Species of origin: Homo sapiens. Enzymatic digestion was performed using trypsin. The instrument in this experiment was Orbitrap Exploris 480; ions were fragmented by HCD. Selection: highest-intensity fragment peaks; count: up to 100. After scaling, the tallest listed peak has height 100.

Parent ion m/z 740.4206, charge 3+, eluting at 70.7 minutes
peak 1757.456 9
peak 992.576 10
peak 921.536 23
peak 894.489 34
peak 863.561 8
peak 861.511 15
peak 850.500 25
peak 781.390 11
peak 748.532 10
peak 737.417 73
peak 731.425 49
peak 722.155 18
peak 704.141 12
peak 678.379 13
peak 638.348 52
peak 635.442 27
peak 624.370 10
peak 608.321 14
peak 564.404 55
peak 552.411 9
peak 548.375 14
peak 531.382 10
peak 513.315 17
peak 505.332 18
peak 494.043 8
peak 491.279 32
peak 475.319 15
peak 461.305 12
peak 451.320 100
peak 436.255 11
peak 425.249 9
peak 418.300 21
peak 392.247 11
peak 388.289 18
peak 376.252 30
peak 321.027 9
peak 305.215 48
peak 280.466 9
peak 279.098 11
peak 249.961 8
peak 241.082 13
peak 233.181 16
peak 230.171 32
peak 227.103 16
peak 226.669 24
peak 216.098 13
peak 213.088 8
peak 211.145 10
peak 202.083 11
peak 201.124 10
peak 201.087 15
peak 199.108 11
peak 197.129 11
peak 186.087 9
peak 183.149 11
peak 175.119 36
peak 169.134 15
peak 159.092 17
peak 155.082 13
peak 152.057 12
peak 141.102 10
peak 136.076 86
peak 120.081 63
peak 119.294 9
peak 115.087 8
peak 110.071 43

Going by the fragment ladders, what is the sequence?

The precursor's neutral mass is 2218.240 Da, given m/z 740.4206 and charge 3+.

Beginning at water plus a proton (19.018), read the y ions from the C-terminus:
y1 451.320: +432.302 = K(+304.21)
y2 564.404: +113.084 = L/I
y3 635.442: +71.038 = A
y4 748.532: +113.090 = L/I
y5 863.561: +115.029 = D
Delta (MH+ - last y): 1355.69 = an unread stretch

The b-ion series, read from the N-terminus, with a start of 1.007 (one proton):
b1 376.252: +375.245 = A with the terminal +304.21
b2 491.279: +115.027 = D
b3 638.348: +147.069 = F
b4 737.417: +99.069 = V
b5 850.500: +113.083 = L/I
b6 921.536: +71.036 = A
b7 992.576: +71.040 = A

Joining the ladders at b 992.576 and y 863.561: 364.12 = an unread stretch

These singly charged ions give only part of the sequence: (tmtpro)-ADFVLAA{364.12}DLALK(tmtpro). Each L may be isoleucine.

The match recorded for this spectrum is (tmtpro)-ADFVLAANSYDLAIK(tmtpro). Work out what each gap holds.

The gap of 364.12 is NSY, calculated 364.138.
Total: 2218.249 Da calculated, 2218.240 Da from the precursor.

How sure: firm
Peak annotations: 451.320: y1, 564.404: y2, 635.442: y3, 748.532: y4, 863.561: y5, 376.252: b1, 491.279: b2, 638.348: b3, 737.417: b4, 850.500: b5, 921.536: b6, 992.576: b7, 186.087: int AN, 202.083: int NS, 279.098: int YD, 120.081: immonium F, 136.076: immonium Y, 305.215: tag ion